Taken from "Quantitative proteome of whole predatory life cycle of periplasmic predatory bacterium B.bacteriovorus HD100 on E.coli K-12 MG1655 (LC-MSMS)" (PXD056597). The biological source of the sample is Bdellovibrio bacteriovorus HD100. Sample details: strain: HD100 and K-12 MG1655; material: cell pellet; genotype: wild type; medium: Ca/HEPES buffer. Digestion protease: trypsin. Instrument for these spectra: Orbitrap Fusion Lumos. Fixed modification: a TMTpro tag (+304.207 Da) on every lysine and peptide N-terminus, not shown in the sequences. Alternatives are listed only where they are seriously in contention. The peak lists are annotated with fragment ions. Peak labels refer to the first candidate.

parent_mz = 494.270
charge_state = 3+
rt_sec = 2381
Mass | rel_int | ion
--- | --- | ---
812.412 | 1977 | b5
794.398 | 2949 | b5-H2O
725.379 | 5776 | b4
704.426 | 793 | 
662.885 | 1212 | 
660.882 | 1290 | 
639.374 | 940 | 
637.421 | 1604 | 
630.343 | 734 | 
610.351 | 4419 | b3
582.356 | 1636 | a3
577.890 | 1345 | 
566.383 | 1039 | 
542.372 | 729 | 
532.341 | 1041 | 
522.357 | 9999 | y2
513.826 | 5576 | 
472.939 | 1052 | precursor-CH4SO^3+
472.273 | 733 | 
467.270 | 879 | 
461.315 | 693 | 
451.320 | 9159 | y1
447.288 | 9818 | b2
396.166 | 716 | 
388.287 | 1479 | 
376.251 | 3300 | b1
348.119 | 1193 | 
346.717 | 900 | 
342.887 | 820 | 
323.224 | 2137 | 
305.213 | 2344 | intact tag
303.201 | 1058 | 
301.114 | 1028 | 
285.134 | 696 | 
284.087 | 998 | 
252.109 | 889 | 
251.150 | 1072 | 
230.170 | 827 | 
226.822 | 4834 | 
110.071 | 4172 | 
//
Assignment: AAYDSM(ox)AK
ID confidence: 0.99
Other possibilities: nothing close
Chemical formula: C52[13C]14H107N11[15N]4O20S
Calculated monoisotopic mass: 1479.7889 Da
Share of listed intensity explained: 56%
From protein: Urocanate hydratase (hutU, Q6MJM2)
Protein positions: 295-302
Observed mass: 1479.788 Da
Residues whose order the peaks leave open: none